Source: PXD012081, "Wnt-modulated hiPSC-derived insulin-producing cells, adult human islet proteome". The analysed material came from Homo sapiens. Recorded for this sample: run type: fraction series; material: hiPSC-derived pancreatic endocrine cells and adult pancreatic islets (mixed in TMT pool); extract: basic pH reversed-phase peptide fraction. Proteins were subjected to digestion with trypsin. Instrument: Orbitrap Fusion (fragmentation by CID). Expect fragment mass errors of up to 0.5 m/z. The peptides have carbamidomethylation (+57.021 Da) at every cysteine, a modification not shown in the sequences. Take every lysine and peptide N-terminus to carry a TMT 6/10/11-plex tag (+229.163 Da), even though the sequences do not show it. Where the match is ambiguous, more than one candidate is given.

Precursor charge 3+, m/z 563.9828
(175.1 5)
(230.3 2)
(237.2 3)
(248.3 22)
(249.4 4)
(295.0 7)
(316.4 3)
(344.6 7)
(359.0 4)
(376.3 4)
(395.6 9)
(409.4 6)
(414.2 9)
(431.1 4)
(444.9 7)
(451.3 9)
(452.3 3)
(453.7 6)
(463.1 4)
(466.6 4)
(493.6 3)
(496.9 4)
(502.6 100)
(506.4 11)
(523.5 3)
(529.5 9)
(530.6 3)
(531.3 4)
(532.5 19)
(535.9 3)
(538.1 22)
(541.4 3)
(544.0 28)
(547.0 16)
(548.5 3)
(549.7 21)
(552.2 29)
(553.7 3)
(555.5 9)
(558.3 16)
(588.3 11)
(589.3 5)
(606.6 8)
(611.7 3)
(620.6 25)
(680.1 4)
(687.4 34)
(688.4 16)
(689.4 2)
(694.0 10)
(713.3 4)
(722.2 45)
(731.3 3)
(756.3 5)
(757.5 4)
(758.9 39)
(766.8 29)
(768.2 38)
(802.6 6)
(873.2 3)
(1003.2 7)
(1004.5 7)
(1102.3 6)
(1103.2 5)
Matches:
  SRDVVDEVSVSLR, long shot, 35%
  NDVSENNRKR, long shot, 20%
Fragment annotation (top candidate): y9++ (502.6), b4 or y12++ (687.4), y10++ (552.2), precursor-H2O+++ (558.3), b3 (588.3), b6++ (451.3), y7++ (395.6), y1 (175.1), b3 M+1 (589.3)